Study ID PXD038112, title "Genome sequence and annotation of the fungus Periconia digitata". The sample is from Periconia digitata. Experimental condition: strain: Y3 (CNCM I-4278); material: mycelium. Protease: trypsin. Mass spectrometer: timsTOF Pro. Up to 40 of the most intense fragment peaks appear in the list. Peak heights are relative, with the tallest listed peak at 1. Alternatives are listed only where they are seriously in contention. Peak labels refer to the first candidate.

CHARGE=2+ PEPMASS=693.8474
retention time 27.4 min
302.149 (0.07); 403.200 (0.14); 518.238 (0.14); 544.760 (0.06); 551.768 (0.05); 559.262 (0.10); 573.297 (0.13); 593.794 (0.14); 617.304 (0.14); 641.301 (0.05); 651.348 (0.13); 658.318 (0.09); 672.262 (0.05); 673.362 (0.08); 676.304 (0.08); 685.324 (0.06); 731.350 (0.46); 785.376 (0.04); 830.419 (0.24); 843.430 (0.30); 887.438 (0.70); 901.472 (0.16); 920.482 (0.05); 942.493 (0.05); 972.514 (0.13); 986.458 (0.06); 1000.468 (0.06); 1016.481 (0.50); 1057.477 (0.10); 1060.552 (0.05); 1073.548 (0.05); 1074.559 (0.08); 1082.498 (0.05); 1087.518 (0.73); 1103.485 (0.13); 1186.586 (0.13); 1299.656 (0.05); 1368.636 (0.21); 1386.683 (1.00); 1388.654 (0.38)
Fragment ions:
parent-NH3++	685.324
b(8)	785.376
y(8)	901.472
y(9)	972.514
y(10)	1073.548
y(12)	1299.656
parent	1386.683
Possible sequences:
- SPETAADIATWPK - 90%
Mods: none
Elemental formula: C62H95N15O21
Error: -1.8 ppm
Cleavages seen: 5 of 12
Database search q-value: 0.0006
Source protein: Amidohydrolase-related domain-containing protein (PDIGIT_LOCUS500, A0A9W4U1H6)
Residues: 134-146
Precursor neutral mass: 1385.680 Da
Order not shown by the fragments: P2-E3, A6-I8, A9-K13